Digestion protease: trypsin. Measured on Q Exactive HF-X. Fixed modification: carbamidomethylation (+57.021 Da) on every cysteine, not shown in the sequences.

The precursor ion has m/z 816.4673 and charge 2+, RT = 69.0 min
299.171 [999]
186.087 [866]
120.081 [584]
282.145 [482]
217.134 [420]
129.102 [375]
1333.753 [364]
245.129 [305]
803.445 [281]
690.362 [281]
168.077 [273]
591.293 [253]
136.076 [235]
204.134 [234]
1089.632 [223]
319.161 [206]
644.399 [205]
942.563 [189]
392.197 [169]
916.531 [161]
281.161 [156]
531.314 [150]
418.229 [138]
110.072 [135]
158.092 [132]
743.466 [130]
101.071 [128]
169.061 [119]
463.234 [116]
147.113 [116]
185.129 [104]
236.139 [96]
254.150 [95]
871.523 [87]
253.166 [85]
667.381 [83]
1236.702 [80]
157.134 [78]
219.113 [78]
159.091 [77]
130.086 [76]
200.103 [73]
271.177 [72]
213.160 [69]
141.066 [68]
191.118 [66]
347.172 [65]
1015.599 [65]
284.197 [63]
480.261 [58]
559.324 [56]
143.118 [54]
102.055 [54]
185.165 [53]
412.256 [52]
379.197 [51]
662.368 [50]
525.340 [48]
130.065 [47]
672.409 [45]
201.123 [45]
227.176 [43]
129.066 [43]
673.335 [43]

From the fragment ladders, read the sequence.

A precursor at m/z 816.4673 with charge 2+ means a neutral mass of 1630.920 Da.

y ions in order from the C-terminus, measured from water plus a proton (19.018):
y1 147.113: +128.095 = K
y2 204.134: +57.021 = G
y3 319.161: +115.027 = D
y4 418.229: +99.068 = V
y5 531.314: +113.085 = L/I
y6 644.399: +113.085 = L/I
y7 743.466: +99.067 = V
y8 871.523: +128.057 = Q
y9 942.563: +71.040 = A
y10 1089.632: +147.069 = F
y11 1236.702: +147.070 = F
y12 1333.753: +97.051 = P
Last y -> MH+ (whole peptide): 298.17 = a stretch of undetermined residues

b series (read from the N-terminus; start 1.007, a proton):
b2 186.087: +185.080 = possibly A + N, or G + Q (order not shown)
b3 299.171: +113.084 = L/I
b 690.362: +391.191 = a stretch of undetermined residues

The steps fix [185.080]LPFFAQVLLVDGK, where a mass stands for residues that they leave open. I and L are not distinguished.

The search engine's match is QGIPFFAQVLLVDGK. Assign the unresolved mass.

185.080: QG, 185.080 by calculation
Its calculated mass is 1630.908 Da, and the precursor gives 1630.920.

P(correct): 0.90
Identified fragments: 101.071 is a1, 120.081 is imm. F, 129.102 is y1-H2O, 130.086 is y1-NH3, 147.113 is y1, 158.092 is a2, 168.077 is b2-H2O, 169.061 is b2-NH3, 185.165 is internal-VL-CO, 186.087 is b2, 191.118 is internal-FA-CO, 200.103 is internal-AQ, 204.134 is y2, 213.160 is internal-VL, 217.134 is internal-PF-CO, 219.113 is internal-FA, 227.176 is internal-LL, 245.129 is internal-PF, 271.177 is a3, 281.161 is b3-H2O, 282.145 is b3-NH3, 299.171 is b3, 319.161 is y3, 347.172 is internal-FAQ, 379.197 is b4-NH3, 392.197 is internal-PFF, 412.256 is internal-AQVL, 418.229 is y4, 463.234 is internal-PFFA, 531.314 is y5, 591.293 is internal-PFFAQ, 644.399 is y6, 662.368 is a6, 667.381 is y12(2+), 673.335 is b6-NH3, 690.362 is b6, 743.466 is y7, 871.523 is y8, 942.563 is y9, 1089.632 is y10, 1236.702 is y11, 1333.753 is y12